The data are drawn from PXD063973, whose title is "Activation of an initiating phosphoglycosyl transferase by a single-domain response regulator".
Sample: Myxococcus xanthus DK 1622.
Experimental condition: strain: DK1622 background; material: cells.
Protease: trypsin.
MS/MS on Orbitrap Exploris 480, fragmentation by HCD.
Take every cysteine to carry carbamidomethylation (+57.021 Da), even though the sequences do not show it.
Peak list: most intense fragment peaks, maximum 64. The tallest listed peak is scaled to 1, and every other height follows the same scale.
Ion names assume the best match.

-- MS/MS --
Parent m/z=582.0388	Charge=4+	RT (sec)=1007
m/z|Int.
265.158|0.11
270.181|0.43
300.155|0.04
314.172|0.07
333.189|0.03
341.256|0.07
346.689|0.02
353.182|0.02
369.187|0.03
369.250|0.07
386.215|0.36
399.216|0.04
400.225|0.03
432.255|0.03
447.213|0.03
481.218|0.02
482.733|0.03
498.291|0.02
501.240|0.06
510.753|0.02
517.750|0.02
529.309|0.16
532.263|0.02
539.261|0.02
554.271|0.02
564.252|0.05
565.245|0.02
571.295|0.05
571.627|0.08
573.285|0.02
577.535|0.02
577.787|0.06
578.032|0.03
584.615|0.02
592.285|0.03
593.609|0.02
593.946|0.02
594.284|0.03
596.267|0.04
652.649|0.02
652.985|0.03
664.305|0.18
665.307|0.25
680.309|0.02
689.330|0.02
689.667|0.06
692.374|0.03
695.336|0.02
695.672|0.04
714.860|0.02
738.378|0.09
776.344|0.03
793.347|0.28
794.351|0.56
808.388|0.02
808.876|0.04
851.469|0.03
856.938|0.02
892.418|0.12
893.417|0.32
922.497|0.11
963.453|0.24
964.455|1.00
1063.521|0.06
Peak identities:
y3 333.189
y4 432.255
y5 529.309
y5++ 265.158
y6 692.374
y6++ 346.689
y12++ 714.860
y14+++ 571.295
y16+++ 652.649
y17+++ 695.336
b3-NH3 353.182
b5-H2O 596.267
b11-NH3++ 680.309
b13-H2O++ 808.388
b13-NH3++ 808.876
parent-H2O++++ 577.535
parent-NH3++++ 577.787
y14+++ isotope 571.627
y16+++ isotope 652.985
y17+++ isotope 695.672
Best candidate: QIQEDPWHRADEKYPVGTR - 0.90
Chemical formula: C102H153N31O32
Calculated monoisotopic mass: 2324.1298 Da
Precursor error: -1.6 ppm
Matched intensity: 15%
Bond coverage: 8 of 18
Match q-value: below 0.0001
Protein: Small ribosomal subunit protein bS1 (rpsA, Q1D5U8)
Location: 277-295
Protein's organism: Myxococcus xanthus
Residues whose order the peaks leave open: Q1-I2, E4-D5, P6-W7, H8-K13, G17-R19
Another precursor seems to contribute: VVAVEYDPNR/2 at m/z 581.30, with b3 270.181, b4 369.250, y3 386.215, b5 498.291, y4 501.240, y5 664.305, y6 793.347, y7 892.418, y8 963.453